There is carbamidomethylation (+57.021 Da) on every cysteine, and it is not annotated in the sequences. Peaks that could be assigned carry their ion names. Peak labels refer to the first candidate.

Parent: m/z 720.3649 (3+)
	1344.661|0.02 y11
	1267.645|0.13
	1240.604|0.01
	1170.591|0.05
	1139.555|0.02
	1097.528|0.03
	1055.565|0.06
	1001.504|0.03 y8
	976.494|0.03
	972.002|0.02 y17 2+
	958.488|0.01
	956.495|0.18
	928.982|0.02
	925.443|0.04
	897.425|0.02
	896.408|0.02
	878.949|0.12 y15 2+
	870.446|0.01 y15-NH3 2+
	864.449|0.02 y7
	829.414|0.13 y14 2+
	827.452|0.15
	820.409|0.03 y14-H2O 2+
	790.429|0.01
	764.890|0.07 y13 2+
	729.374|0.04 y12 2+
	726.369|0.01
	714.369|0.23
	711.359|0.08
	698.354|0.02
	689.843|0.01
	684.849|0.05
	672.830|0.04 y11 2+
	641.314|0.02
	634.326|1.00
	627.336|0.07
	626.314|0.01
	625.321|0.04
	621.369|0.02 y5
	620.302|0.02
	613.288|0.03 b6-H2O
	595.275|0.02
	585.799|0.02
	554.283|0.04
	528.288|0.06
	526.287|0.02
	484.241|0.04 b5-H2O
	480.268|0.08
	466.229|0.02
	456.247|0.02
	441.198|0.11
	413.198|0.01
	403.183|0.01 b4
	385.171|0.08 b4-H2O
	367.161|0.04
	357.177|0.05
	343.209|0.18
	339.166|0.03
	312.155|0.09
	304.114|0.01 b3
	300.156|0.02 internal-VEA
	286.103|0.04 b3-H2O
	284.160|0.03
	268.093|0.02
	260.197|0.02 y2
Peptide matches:
#1 ESSVVEAINTQHENPTYLK - 90%
Modifications: none; Molecular formula: C93H147N25O34; Calculated monoisotopic mass: 2158.0542 Da; Backbone bonds with an ion: 11 of 18; Species: Myxococcus xanthus
Likely interfering peptide: ATPDVEISFHPAR (2+), giving y3 343.209, y4 480.268, y5 627.336, y6 714.369, b7 726.369, y7 827.452, y8 956.495, y9 1055.565, b10 1097.528, y10 1170.591, y11 1267.645

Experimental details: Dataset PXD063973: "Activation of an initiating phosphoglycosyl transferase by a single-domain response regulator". The sample comes from Myxococcus xanthus DK 1622. Recorded for this sample: strain: DK1622 background; material: cells. enzyme=trypsin. Data were collected with HCD fragmentation on Orbitrap Exploris 480.